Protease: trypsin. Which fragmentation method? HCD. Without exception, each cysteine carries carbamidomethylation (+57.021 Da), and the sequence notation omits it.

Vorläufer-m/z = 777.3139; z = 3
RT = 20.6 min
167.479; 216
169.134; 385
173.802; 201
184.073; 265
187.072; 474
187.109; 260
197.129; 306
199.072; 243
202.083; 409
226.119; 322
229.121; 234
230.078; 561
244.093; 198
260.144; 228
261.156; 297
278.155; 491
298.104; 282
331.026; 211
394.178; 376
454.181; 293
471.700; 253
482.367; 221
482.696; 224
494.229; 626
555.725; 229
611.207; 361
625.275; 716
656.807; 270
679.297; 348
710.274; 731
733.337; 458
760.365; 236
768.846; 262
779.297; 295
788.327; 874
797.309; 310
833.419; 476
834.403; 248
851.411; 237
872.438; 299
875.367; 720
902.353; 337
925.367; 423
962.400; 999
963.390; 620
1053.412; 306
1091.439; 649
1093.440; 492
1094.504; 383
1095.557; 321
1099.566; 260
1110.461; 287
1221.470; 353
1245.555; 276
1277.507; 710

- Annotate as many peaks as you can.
  278.155 y2 +MK; 494.229 y4 +SE; 625.275 y5 +M; 788.327 y6 +Y; 875.367 y7 +S; 962.400 y8 +S; 1091.439 y9 +E; 1277.507 y11 +GE; 230.078 b2 +ND; 611.207 b5 +DEH; 710.274 b6 +V; 797.309 b7 +S; 925.367 b8 +Q; 1053.412 b9 +Q; 1110.461 b10 +G; 555.725 b10^2; 260.144 y2-H2O; 779.297 b7-H2O; 454.181 b8-H2O^2; 1221.470 b11-H2O; 202.083 a2; 187.072 internal GE; 187.109 internal VS

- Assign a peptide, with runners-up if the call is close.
  NDDEHVSQQGEESSYMSEMK
P(correct): 0.99

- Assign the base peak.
  At m/z 962.400: y8, corresponding to the last 8 residues (SSYMSEMK), charge 1+.

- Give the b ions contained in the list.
  b2, b5, b6, b7, b8, b9 and b10.

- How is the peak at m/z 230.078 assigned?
  m/z 230.078 is labelled b2, which refers to the first 2 residues (ND), charge 1+.

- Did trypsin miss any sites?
  Count: 0.